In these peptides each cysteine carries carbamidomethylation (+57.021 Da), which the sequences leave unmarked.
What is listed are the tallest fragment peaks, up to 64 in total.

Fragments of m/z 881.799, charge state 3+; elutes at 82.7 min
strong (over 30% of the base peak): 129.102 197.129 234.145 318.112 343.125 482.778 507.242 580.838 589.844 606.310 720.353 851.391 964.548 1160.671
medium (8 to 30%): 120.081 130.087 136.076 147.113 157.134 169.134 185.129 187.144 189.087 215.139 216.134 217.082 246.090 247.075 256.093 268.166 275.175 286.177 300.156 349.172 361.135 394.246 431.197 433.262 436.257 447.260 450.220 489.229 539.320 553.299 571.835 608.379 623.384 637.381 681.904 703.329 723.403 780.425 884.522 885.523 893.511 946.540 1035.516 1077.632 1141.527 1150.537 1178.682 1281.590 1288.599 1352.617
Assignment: [Delta:H(2)C(2)]-LGSKPVDGLALTLAMDALMNVGTDSK
ID confidence: 85%
Modified residues: an acetaldehyde adduct on the N-terminus
Monoisotopic mass: 2642.3659 Da
Intensity explained: 87%
Source protein: Major outer sheath protein (TDE_0405, F7IWF6)
Species: Treponema denticola
Identified fragments:
y1	147.113
y2	234.145
y3	349.172
y4	450.220
y5	507.242
y6	606.310
y7	720.353
y8	851.391
y10	1035.516
y11	1150.537
y12	1281.590
y13	1352.617
b2	197.129
b6	608.379
b7	723.403
b8	780.425
b9	893.511
b9++	447.260
b10	964.548
b10++	482.778
b11	1077.632
b11++	539.320
b12	1178.682
b12++	589.844
b14++	681.904
y1-H2O	129.102
y1-NH3	130.087
y2-H2O	216.134
y5-H2O	489.229
y7-NH3	703.329
b4-H2O	394.246
b10-H2O	946.540
b12-H2O	1160.671
b12-H2O++	580.838
b13-H2O++	637.381
a2	169.134
int LA-CO	157.134
int LA	185.129
int LT-CO	187.144
int TD-CO	189.087
int LT	215.139
int TD	217.082
int MN	246.090
int MD	247.075
int ALT-H2O	268.166
int ALT	286.177
int DAL	300.156
int AMD	318.112
int GTDS	361.135
int LAMD	431.197
int PVDGLA	553.299

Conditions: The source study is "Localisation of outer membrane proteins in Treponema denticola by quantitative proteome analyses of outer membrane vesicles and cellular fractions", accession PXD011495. Organism of origin: Treponema denticola ATCC 35405. SDS-PAGE for 6 min, in-gel trypsin digestion, Orbitrap (Q Exactive) LC-MS/MS, label-free quantification with MaxQuant. Sample conditions: strain: ATCC 35405. Proteolysis: trypsin. These are HCD spectra acquired on Q Exactive.